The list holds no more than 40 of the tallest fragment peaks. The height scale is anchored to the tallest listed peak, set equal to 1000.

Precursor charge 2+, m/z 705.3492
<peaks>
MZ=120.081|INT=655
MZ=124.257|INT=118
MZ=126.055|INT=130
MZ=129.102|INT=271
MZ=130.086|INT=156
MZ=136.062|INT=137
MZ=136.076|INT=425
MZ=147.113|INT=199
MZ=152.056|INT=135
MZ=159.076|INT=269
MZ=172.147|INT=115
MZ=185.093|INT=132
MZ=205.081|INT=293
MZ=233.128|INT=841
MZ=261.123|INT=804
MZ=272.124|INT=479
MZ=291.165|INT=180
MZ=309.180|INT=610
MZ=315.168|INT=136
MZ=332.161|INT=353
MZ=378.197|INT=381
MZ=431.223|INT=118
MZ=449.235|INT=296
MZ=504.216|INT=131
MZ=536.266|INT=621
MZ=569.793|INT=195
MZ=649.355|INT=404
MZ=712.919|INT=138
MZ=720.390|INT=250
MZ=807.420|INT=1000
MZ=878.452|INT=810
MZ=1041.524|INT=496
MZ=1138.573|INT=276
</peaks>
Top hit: VGDPYASAISASGSK
Estimated probability: 0.99
Competing matches: n/a
Chemical formula: C60H96N16O23; Precursor error: +0.3 ppm; Share of listed intensity explained: 76%; Bond coverage: 11 of 14; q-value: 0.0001; Protein match: Exo-beta-1,3-glucanase, putative (AFUA_3G07520, Q4WWY2); Observed mass: 1408.684 Da; Termini: one end was not made by the enzyme; Order not shown by the fragments: V1-D3, G13-S14
Fragment annotation: 129.102 -> a2 | 130.086 -> y1-NH3 | 136.076 -> imm. Y | 147.113 -> y1 | 159.076 -> int. AS | 233.128 -> int. PY-CO | 261.123 -> int. PY | 272.124 -> b3 | 291.165 -> y3 | 332.161 -> int. PYA | 378.197 -> y4 | 431.223 -> y5-H2O | 449.235 -> y5 | 536.266 -> y6 | 569.793 -> y12^2 | 649.355 -> y7 | 720.390 -> y8 | 807.420 -> y9 | 878.452 -> y10 | 1041.524 -> y11 | 1138.573 -> y12

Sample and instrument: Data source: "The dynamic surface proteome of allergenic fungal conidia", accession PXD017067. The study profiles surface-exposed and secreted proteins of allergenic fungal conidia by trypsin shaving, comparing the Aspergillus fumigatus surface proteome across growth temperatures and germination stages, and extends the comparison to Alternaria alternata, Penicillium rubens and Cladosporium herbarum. Sample details: strain: CEA10; material: resting conidia. Cleavage enzyme: trypsin. What were the spectra measured on? Q Exactive.